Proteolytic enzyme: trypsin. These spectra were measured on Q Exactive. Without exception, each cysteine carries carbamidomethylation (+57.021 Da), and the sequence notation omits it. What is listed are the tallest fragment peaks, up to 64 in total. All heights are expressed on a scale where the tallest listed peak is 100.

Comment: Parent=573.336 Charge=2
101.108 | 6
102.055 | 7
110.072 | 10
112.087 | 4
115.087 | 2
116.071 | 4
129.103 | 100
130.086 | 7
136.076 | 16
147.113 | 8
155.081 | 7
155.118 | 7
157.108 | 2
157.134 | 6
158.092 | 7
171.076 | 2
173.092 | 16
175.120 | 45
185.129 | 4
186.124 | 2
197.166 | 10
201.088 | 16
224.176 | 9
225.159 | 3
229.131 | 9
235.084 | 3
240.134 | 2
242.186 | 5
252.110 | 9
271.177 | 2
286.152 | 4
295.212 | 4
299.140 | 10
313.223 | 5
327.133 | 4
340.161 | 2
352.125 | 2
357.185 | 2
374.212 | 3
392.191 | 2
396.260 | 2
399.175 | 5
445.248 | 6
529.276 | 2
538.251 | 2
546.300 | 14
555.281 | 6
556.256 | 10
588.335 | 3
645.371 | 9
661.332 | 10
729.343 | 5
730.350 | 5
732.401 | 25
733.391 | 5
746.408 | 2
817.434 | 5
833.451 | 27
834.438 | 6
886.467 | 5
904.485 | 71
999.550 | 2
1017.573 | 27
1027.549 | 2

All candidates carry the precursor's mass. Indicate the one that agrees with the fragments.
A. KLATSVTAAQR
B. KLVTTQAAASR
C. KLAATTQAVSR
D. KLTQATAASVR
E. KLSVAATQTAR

Select A (KLATSVTAAQR). Matches (b and y ions) = 11 for A, 4 for B, 6 for C, 4 for D and 4 for E.

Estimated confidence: 0.99
Explained peaks:
ion	m/z
y1	175.120
y3	374.212
y4	445.248
y5	546.300
y6	645.371
y7	732.401
y8	833.451
y9	904.485
y10	1017.573
b2	242.186
b3	313.223
y1-H2O	157.108
y1-NH3	158.092
y2-NH3	286.152
y3-NH3	357.185
y5-NH3	529.276
y9-H2O	886.467
y10-H2O	999.550
b2-H2O	224.176
b2-NH3	225.159
b3-H2O	295.212
b4-H2O	396.260
a1	101.108
internal AT-H2O	155.081
internal LA-CO	157.134
internal AT	173.092
internal LA	185.129
imm. R-NH3	112.087